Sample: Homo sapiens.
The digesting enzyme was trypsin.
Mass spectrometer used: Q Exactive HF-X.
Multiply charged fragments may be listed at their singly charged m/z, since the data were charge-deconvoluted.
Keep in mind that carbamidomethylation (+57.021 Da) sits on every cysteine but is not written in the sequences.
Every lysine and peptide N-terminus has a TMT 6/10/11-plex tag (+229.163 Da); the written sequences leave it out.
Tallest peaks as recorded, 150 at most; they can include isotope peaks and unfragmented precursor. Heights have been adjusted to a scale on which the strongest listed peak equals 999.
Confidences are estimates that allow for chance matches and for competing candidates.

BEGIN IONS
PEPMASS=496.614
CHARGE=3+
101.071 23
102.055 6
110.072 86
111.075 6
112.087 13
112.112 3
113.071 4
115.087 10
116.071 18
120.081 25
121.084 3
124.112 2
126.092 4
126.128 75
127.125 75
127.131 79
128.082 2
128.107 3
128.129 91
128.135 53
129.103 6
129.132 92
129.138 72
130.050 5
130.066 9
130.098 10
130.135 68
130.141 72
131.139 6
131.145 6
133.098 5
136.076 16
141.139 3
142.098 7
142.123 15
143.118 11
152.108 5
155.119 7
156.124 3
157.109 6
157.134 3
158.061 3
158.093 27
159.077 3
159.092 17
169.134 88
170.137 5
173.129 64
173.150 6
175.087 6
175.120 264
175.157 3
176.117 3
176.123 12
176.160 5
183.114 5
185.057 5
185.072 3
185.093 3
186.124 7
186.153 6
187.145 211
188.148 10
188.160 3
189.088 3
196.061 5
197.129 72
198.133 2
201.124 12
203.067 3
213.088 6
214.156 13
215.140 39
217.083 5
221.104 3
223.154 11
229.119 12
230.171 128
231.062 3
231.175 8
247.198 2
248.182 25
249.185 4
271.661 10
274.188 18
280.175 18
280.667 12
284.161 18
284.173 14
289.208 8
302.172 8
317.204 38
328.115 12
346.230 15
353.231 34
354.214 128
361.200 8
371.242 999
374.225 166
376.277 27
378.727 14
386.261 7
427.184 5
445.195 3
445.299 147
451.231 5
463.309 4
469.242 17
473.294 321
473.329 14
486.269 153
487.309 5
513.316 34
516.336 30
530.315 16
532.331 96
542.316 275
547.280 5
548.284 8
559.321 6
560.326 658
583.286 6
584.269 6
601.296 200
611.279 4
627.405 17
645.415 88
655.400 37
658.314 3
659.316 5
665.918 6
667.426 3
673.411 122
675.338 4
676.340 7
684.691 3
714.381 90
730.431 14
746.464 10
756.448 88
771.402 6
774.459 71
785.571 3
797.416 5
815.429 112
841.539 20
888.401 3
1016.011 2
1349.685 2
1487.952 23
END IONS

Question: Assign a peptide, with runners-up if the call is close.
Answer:
* SGVSITIDDPVR: confident

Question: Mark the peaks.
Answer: 112.087 (imm. R-NH3), 126.128 (reporter), 127.125 (reporter), 127.131 (reporter), 128.129 (reporter), 128.135 (reporter), 129.132 (reporter), 129.138 (reporter), 130.135 (reporter), 130.141 (reporter), 131.139 (reporter), 131.145 (reporter), 157.109 (y1-H2O), 158.093 (y1-NH3), 169.134 (int. PV-CO), 170.137 (int. PV-CO iso1), 173.129 (int. SI-CO), 175.120 (y1), 176.123 (y1 iso1), 183.114 (int. SI-H2O), 185.093 (int. DP-CO), 186.124 (y3^2+), 187.145 (int. IT-CO), 188.148 (int. IT-CO iso1), 197.129 (int. PV), 198.133 (int. PV iso1), 201.124 (int. SI), 203.067 (int. DD-CO), 213.088 (int. DP), 215.140 (int. IT), 229.119 (int. ID), 230.171 (cleaved tag), 231.062 (int. DD), 231.175 (cleaved tag iso1), 274.188 (y2), 284.161 (int. SIT-H2O), 289.208 (a1), 302.172 (int. SIT), 317.204 (b1), 328.115 (int. DDP), 346.230 (a2), 353.231 (y3-H2O), 354.214 (y3-NH3), 371.242 (y3), 374.225 (b2), 427.184 (int. DDPV), 445.195 (int. TIDD), 445.299 (a3), 469.242 (y4-NH3), 473.294 (b3), 486.269 (y4), 532.331 (a4), 542.316 (b4-H2O), 560.326 (b4), 583.286 (y5-H2O), 584.269 (y5-NH3), 601.296 (y5), 645.415 (a5), 655.400 (b5-H2O), 673.411 (b5), 714.381 (y6), 746.464 (a6), 756.448 (b6-H2O), 774.459 (b6), 797.416 (y7-H2O), 815.429 (y7)

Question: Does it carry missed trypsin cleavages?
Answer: None.

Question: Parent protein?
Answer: Apoptotic chromatin condensation inducer in the nucleus (ACIN1, Q9UKV3), residues 987 to 998.

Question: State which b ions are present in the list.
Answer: b1, b2, b3, b4, b5 and b6.